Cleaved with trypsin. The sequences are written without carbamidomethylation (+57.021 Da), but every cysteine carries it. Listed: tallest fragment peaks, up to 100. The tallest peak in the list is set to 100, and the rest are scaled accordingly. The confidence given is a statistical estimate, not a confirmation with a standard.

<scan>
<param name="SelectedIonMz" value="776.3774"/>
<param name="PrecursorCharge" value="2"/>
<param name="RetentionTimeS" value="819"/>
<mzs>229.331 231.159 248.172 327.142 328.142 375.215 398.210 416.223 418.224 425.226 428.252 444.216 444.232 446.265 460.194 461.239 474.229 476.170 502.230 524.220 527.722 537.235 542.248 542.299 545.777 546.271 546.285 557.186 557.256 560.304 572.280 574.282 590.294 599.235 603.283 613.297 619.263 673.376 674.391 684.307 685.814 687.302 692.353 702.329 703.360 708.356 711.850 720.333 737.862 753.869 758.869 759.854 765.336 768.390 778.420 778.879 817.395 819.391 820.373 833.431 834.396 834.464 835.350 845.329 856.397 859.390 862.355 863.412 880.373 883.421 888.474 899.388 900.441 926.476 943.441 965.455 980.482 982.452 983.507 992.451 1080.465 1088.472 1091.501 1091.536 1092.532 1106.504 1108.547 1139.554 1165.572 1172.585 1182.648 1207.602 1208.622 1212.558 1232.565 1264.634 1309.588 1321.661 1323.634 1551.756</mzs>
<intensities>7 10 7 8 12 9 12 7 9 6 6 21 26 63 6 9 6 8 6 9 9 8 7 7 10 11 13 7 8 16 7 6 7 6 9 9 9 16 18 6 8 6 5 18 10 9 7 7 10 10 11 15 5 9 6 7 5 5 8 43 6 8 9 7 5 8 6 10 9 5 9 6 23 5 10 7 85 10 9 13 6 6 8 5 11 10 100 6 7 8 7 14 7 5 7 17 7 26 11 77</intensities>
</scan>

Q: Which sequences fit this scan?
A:
1. ETGGVQFCINPTTK	99%

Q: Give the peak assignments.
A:
446.265  y4+
560.304  y5+
673.376  y6+
833.431  y7+
980.482  y8+
1108.547  y9+
1207.602  y10+
1264.634  y11+
1321.661  y12+
711.850  y13++
444.216  b5+
992.451  b9+
1106.504  b10+
428.252  y4-H2O+
542.299  y5-H2O+
1091.536  y9-NH3+
545.777  y9-H2O++
546.271  y9-NH3++
862.355  b8-NH3+
1088.472  b10-H2O+
1551.756  prec+